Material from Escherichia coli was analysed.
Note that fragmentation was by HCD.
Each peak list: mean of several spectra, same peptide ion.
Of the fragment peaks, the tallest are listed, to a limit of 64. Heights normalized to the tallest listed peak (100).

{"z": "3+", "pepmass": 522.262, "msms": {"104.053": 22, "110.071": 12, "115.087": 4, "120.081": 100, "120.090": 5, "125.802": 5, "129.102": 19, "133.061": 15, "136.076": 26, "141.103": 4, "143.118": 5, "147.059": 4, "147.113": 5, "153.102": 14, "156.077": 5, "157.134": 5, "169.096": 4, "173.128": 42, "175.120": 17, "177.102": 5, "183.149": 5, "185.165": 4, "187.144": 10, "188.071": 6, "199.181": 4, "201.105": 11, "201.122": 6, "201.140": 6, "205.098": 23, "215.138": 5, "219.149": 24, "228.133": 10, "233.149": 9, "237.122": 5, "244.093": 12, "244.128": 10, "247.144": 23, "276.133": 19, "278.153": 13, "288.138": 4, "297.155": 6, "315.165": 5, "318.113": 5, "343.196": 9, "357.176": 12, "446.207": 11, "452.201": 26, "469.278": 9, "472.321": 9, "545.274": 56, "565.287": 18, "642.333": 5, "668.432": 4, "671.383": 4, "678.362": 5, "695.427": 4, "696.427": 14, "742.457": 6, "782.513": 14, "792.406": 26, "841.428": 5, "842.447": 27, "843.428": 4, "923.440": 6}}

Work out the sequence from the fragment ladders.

The 3+ precursor ion, m/z 522.262, has neutral mass 1563.764 Da.

y-ion ladder, read starting at the C-terminus, from H2O plus a proton (19.018):
y1 147.113: +128.095 = K
y2 278.153: +131.040 = M
y? 452.201: +174.048 = a gap (could be A + C, or S + S, in either order)
y? 565.287: +113.086 = L/I
y? 678.362: +113.075 = L/I
y? 792.406: +114.044 = a gap consistent with N, or G + G
y? 923.440: +131.034 = M
Gap between the last y ion and the whole peptide (MH+): 641.33 = residues not identified by this step

Reading the b ions from the N-terminus, with a proton (1.007) as the start:
b2 244.128: +243.121 = a gap (could be D + K, or G + W, or R + S, in either order)
b3 315.165: +71.037 = A
b4 446.207: +131.042 = M
b5 545.274: +99.067 = V
b6 642.333: +97.059 = P

Sequence with mass gaps: (243.121 Da)AMVPM(114.044 Da)LL(174.048 Da)MK. L = Leu or Ile.

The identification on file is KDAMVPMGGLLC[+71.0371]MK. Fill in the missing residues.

243.121 Da is KD, whose residues add up to 243.122.
114.044 Da is GG, whose residues add up to 114.043.
174.048 Da is C[+71.0371], whose residues add up to 174.046.
Total: 1563.765 Da calculated, 1563.764 Da from the precursor.

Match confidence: very high, 99%
Fragment ions: 104.053 [imm(M)], 129.102 [y1-H2O], 147.113 [y1], 228.133 [internal GGL], 244.128 [b2], 278.153 [y2], 297.155 [b3-H2O], 315.165 [b3], 318.113 [internal DAM], 446.207 [b4], 452.201 [y3], 545.274 [b5], 565.287 [y4], 642.333 [b6], 678.362 [y5], 792.406 [y7], 923.440 [y8]